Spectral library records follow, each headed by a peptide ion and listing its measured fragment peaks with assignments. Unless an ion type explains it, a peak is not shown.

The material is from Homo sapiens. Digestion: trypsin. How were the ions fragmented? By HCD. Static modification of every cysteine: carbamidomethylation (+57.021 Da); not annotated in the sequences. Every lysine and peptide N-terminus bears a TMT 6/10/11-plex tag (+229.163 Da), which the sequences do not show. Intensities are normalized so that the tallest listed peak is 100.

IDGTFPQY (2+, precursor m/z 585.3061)
120.08	64	imm F
136.08	23	imm Y
182.08	13	y1
230.17	34	whole tag
292.13	17	y2-H2O
293.11	15	y2-NH3
310.14	7	y2
315.26	12	a1
343.25	19	b1
390.17	18	y3-NH3
407.19	12	y3
430.28	6	a2
458.28	38	b2
515.30	65	b3
576.30	3	parent-H2O 2+
588.36	51	a4
598.34	31	b4-H2O
616.35	100	b4
735.42	57	a5
745.41	12	b5-H2O
763.42	56	b5
Probability: 99%

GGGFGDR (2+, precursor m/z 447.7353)
112.09	20	imm R-NH3
120.08	35	imm F
157.11	3	y1-H2O
158.09	32	y1-NH3
175.12	100	y1
230.17	47	whole tag
273.12	7	y2-NH3
287.19	5	b1
330.14	8	y3-NH3
344.21	5	b2
347.17	3	y3
373.24	4	a3
401.23	26	b3
520.31	11	a4
548.30	8	b4
605.32	7	b5
720.35	7	b6
Probability: 99%

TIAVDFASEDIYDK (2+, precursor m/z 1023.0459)
120.08	20	imm F
136.08	7	imm Y
159.08	5	int AS
230.17	100	whole tag
303.22	18	a1
331.22	53	b1
376.28	83	y1
416.31	16	a2
426.29	5	b2-H2O
444.30	49	b2
487.34	8	a3
491.30	22	y2
515.34	60	b3
614.41	31	b4
654.37	25	y3
729.43	78	b5
767.45	31	y4
876.50	19	b6
882.48	12	y5
947.54	14	b7
1011.52	9	y6
1014.05	5	parent-H2O 2+
1034.58	6	b8
1098.55	13	y7
1169.60	18	y8
1278.64	30	b10
1316.66	24	y9
1391.72	8	b11
1431.68	21	y10
1530.75	6	y11
1601.78	12	y12
1669.81	12	b13
Probability: 99%

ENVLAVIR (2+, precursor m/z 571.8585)
112.09	8	imm R-NH3
158.09	13	y1-NH3
175.12	96	y1
185.13	3	int LA
185.17	6	int VL-CO
186.12	3	int NV-CO
213.16	5	int VL
214.12	3	int NV
230.17	38	whole tag
271.18	19	y2-NH3
284.20	3	int VLA
288.20	7	y2
327.20	5	int NVL
331.22	11	a1
359.21	13	b1
370.25	4	y3-NH3
387.27	4	y3
398.24	5	int NVLA
458.31	6	y4
473.26	21	b2
544.33	16	a3
562.85	3	parent-H2O 2+
657.41	5	a4
670.46	6	y6
685.41	52	b4
728.45	5	a5
756.45	100	b5
767.48	4	y7-NH3
784.50	26	y7
827.52	6	a6
855.51	34	b6
Probability: 99%

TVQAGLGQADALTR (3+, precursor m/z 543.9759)
112.09	5	imm R-NH3
143.12	9	int GL-CO
158.09	10	y1-NH3
171.11	5	int GL
175.12	45	y1
186.09	12	int GQ
187.07	5	int AD
230.17	35	whole tag
258.11	5	int ADA
259.14	12	y2-NH3
276.17	10	y2
331.22	14	b1
378.70	6	y7-H2O 2+
389.25	8	y3
402.29	5	a2
430.29	33	b2
460.29	42	y4
530.35	5	a3
558.34	55	b3
575.32	28	y5
601.39	7	a4
629.38	24	b4
646.35	37	y6
658.41	5	a5
669.38	5	b5-NH3
686.40	100	b5
757.38	6	y7-NH3
771.49	5	a6
774.41	11	y7
799.49	9	b6
814.41	9	y8-NH3
831.43	40	y8
856.51	7	b7
944.52	4	y9
Probability: 99%

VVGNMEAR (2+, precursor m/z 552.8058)
112.09	10	imm R-NH3
158.09	21	y1-NH3
175.12	55	y1
229.13	14	y2-NH3
230.17	100	whole tag
246.16	54	y2
301.24	16	a1
329.24	26	b1
428.31	10	b2
485.33	10	b3
571.38	7	a4
599.37	41	b4
677.30	11	y6
702.42	7	a5
730.41	17	b5
776.37	22	y7
859.45	23	b6
Probability: 99%